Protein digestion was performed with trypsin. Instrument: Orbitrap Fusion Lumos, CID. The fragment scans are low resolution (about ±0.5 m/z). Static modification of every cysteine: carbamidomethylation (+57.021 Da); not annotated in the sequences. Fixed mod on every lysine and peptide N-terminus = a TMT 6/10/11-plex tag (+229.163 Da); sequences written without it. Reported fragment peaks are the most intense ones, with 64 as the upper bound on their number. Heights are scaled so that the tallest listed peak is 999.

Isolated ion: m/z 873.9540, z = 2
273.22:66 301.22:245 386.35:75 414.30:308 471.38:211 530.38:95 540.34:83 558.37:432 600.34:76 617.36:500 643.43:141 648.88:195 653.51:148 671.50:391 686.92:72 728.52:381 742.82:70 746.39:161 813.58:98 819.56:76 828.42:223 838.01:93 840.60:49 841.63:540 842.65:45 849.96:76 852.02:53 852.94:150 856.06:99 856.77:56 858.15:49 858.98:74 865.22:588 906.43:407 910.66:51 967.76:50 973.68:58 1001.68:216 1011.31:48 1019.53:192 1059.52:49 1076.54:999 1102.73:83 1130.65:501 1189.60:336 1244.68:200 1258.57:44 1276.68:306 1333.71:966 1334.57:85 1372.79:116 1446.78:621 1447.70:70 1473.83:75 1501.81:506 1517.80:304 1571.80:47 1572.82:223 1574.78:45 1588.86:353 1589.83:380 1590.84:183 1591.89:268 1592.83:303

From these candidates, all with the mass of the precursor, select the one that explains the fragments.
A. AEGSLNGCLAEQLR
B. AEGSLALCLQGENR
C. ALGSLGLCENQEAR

Best fit: C

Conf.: high
Ion assignments:
617.36	y(5)
746.39	y(6)
906.43	y(7)
1019.53	y(8)
1076.54	y(9)
1189.60	y(10)
1276.68	y(11)
1333.71	y(12)
1446.78	y(13)
301.22	b(1)
414.30	b(2)
471.38	b(3)
558.37	b(4)
671.50	b(5)
728.52	b(6)
841.63	b(7)
1001.68	b(8)
1130.65	b(9)
1244.68	b(10)
1372.79	b(11)
1501.81	b(12)
1572.82	b(13)
600.34	y(5)-17
1059.52	y(9)-17
1258.57	y(11)-18
540.34	b(4)-18
653.51	b(5)-18
273.22	a(1)
386.35	a(2)
530.38	a(4)
643.43	a(5)
813.58	a(7)
973.68	a(8)
1102.73	a(9)
1473.83	a(12)
865.22	precursor-18^2+
842.65	b(7) isotope
1334.57	y(12) isotope
1447.70	y(13) isotope